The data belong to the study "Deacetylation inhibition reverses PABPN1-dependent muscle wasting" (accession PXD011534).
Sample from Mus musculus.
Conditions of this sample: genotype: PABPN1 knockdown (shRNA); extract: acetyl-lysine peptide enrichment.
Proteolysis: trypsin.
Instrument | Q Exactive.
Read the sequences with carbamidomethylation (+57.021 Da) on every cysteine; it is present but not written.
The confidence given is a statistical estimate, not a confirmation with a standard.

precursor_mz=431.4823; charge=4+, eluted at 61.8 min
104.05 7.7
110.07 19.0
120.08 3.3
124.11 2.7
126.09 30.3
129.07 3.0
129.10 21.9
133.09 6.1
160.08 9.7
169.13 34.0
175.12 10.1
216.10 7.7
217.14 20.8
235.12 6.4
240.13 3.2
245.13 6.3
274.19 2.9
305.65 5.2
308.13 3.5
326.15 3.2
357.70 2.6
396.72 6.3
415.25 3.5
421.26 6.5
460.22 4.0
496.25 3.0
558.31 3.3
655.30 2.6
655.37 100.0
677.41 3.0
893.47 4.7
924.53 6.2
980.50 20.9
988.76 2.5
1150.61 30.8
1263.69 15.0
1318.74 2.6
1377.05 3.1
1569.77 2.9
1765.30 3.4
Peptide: LMTNLK[Acetyl]STHPHFVR (prob. 99%)
Modified residues: acetylation on K6
Monoisotopic mass: 1721.9035 Da
Precursor error: -2.0 ppm
Explained intensity: 73%
Bond coverage: 11 of 13
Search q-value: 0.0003
Taxon: Mus musculus
Annotation: 655.37 [y5], 1150.61 [y9], 126.09 [immonium K(ac)-NH3], 980.50 [y8], 217.14 [a2], 110.07 [immonium H], 1263.69 [y10], 175.12 [y1], 104.05 [immonium M], 216.10 [internal TN], 421.26 [y3], 235.12 [internal HP], 396.72 [y6^2+], 245.13 [b2], 893.47 [y7], 460.22 [b4], 308.13 [internal STH-H2O], 558.31 [y4], 120.08 [immonium F], 326.15 [internal STH], 496.25 [internal K[Acetyl]STH], 274.19 [y2]